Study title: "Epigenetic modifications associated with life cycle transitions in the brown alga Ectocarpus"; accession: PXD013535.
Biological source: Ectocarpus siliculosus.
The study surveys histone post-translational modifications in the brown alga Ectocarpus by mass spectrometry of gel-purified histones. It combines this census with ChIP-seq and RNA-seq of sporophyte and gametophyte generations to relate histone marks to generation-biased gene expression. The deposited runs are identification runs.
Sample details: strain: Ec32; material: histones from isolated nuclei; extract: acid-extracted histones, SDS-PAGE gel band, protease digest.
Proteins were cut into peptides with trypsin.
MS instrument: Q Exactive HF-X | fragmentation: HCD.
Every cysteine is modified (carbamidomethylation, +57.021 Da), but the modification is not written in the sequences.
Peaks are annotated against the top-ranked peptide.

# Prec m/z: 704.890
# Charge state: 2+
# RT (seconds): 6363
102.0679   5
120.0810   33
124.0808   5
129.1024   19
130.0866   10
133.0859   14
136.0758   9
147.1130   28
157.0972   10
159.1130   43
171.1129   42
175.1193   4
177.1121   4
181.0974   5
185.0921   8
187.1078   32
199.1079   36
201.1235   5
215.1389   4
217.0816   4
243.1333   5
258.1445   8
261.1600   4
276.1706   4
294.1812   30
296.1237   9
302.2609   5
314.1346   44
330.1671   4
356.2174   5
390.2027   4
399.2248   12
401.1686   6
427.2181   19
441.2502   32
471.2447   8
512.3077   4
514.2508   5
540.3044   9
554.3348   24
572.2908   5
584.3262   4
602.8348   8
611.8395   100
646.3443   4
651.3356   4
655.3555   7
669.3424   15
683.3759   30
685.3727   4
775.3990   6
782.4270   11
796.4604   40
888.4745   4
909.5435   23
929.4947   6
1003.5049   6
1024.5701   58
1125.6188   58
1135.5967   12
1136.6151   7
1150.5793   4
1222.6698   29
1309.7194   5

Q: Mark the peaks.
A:
147.11 → y1 +K
294.18 → y2 +F
441.25 → y3 +F
554.33 → y4 +I
683.38 → y5 +E
796.46 → y6 +L
909.54 → y7 +L
1024.57 → y8 +D
1125.62 → y9 +T
1222.67 → y10 +P
611.84 → y10^2+
655.36 → y11^2+ +S
187.11 → b2 +VS
129.10 → y1-H2O
130.09 → y1-NH3
276.17 → y2-H2O
602.83 → y10-H2O^2+
646.34 → y11-H2O^2+
159.11 → a2
157.10 → SP-CO internal
171.11 → PT-CO internal
181.10 → PT-H2O internal
185.09 → SP internal
199.11 → PT internal
215.14 → LE-CO internal
217.08 → TD internal
243.13 → LE internal
261.16 → IF internal
296.12 → PTD-H2O internal
314.13 → PTD internal
330.17 → TDL internal
356.22 → LLE internal
390.20 → EIF internal
401.17 → SPTD internal
427.22 → PTDL internal
471.24 → DLLE internal
540.30 → PTDLL internal
669.34 → PTDLLE internal
120.08 → F immonium

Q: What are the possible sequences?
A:
1. VSPTDLLEIFFK | 99%

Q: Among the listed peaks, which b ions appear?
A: b2.

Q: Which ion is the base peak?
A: That's y10^2+ at m/z 611.8395, in other words the last 10 residues (PTDLLEIFFK), charge 2+.